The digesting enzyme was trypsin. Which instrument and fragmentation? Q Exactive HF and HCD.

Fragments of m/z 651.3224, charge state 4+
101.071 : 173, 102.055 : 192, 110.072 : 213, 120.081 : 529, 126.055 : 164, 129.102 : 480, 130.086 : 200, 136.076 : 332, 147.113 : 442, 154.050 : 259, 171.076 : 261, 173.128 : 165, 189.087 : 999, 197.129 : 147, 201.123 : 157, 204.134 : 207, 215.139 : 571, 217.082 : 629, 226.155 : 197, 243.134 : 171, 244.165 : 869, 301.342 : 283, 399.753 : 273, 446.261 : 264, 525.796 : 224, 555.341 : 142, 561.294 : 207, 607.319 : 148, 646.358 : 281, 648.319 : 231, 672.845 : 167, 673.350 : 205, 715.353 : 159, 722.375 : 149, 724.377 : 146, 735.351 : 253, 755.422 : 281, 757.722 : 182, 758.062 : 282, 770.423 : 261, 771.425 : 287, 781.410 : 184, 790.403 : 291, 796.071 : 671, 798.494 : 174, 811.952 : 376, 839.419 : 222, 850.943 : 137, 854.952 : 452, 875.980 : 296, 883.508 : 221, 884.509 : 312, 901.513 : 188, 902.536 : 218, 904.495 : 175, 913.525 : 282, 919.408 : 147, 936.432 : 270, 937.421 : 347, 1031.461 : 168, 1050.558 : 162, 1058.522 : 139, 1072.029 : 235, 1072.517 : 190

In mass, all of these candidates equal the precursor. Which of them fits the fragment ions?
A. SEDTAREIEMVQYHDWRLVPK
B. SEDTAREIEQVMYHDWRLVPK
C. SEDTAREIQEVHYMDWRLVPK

B

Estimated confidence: 0.99
Fragment ions: 101.071 immonium Q, 102.055 immonium E, 110.072 immonium H, 129.102 y1-H2O, 130.086 y1-NH3, 136.076 immonium Y, 147.113 y1, 189.087 a2, 217.082 b2, 226.155 y2-H2O, 244.165 y2, 399.753 y6++, 525.796 y8++, 555.341 internal WRLV, 607.319 y9++, 672.845 y10++, 673.350 y10++ M+1, 722.375 y11++, 757.722 y18+++, 758.062 y18+++ M+1, 796.071 y19+++, 798.494 y6, 850.943 y13++, 913.525 y7, 1031.461 b9